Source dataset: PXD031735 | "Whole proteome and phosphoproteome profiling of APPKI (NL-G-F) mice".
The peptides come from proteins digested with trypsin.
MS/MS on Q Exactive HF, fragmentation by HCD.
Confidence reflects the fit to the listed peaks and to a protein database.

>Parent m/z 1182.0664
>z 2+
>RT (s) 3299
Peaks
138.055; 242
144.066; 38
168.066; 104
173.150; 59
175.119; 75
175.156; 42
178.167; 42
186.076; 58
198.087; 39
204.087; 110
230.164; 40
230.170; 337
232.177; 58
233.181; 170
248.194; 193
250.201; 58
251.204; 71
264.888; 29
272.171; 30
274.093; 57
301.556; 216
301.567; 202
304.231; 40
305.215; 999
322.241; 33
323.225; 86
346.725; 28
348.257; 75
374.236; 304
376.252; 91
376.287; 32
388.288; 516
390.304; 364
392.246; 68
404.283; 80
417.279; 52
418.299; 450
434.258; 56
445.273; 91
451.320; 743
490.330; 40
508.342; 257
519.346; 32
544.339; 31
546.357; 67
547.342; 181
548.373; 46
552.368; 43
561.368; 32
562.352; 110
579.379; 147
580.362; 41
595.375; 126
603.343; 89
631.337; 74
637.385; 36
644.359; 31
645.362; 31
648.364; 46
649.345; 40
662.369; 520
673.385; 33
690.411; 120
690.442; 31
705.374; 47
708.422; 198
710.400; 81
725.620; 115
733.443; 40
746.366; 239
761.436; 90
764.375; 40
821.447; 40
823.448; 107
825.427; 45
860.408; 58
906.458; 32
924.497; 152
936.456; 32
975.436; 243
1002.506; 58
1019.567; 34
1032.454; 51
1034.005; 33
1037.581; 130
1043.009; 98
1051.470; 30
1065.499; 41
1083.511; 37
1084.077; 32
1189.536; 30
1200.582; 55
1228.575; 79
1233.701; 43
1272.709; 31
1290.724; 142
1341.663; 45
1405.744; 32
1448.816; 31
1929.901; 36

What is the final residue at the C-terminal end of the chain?
That is lysine (K).

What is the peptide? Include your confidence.
(tmtpro)-S(ph)AGEDNDGPVLTDEQK(tmtpro)
Probability: 99%
Alternative assignments: none

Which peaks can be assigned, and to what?
305.215  cleaved tag
445.273  b2-H3PO4
451.320  y1
561.368  y2-H2O
562.352  y2-NH3
579.379  y2
631.337  b4-H3PO4
690.411  y3-H2O
708.422  y3
746.366  b5-H3PO4
823.448  y4
860.408  b6-H3PO4
924.497  y5
975.436  b7-H3PO4
1019.567  y6-H2O
1032.454  b8-H3PO4
1037.581  y6
1228.575  b10-H3PO4
1233.701  y8
1272.709  y9-H2O
1290.724  y9
1341.663  b11-H3PO4
1405.744  y10